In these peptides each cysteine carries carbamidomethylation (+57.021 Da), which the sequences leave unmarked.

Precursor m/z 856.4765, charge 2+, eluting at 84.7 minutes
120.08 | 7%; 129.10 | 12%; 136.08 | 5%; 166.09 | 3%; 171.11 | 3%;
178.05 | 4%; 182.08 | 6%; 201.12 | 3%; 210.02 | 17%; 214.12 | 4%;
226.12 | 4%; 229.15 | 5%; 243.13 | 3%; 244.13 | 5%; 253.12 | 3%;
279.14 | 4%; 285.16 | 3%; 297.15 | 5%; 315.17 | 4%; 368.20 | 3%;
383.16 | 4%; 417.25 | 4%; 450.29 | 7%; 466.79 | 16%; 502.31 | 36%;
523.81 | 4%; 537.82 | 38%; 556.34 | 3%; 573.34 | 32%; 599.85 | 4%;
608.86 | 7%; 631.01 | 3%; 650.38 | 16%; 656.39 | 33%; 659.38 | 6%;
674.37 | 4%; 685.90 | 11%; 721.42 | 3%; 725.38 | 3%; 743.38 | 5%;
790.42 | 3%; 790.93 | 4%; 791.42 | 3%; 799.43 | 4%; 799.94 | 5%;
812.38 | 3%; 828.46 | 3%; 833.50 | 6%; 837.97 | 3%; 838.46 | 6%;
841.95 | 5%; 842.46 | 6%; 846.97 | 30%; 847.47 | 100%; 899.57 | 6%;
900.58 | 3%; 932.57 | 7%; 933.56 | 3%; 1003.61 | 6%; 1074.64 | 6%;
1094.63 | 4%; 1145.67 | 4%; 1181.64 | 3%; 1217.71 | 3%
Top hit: AVARPAPVAVAAAATAAAY
Reliability: very high, 99%
Monoisotopic mass: 1710.9417 Da
Mass error: -1.9 ppm
Bonds covered: 10 of 18
Protein match: Zinc finger RNA-binding protein (ZFR, Q96KR1)
Measured neutral mass: 1710.938 Da
Termini: one end was not made by the enzyme
Peak identities:
y1	182.08
y2	253.12
b2	171.11
b9	833.50
b9 2+	417.25
b10	932.57
b10 2+	466.79
b11	1003.61
b11 2+	502.31
b12	1074.64
b12 2+	537.82
b13	1145.67
b13 2+	573.34
b14 2+	608.86
b15 2+	659.38
b14-H2O 2+	599.85
b15-H2O 2+	650.38
b16-H2O 2+	685.90
b17-H2O 2+	721.42
p-H2O 2+	847.47
AAA internal	214.12
AAT-H2O internal	226.12
AAT internal	244.13
AAAA internal	285.16
AAAT internal	315.17
immonium Y	136.08

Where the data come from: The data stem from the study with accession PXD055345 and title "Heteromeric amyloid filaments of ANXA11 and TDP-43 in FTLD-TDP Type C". Origin (species): Homo sapiens. Recorded for this sample: material: prefrontal cortex, sarkosyl-insoluble filament extract; clinical group: FTLD-TDP type C; extract: sarkosyl-insoluble, chymotrypsin digest; fraction: 1. Proteins were subjected to digestion with chymotrypsin. Setup: Q Exactive Plus, HCD.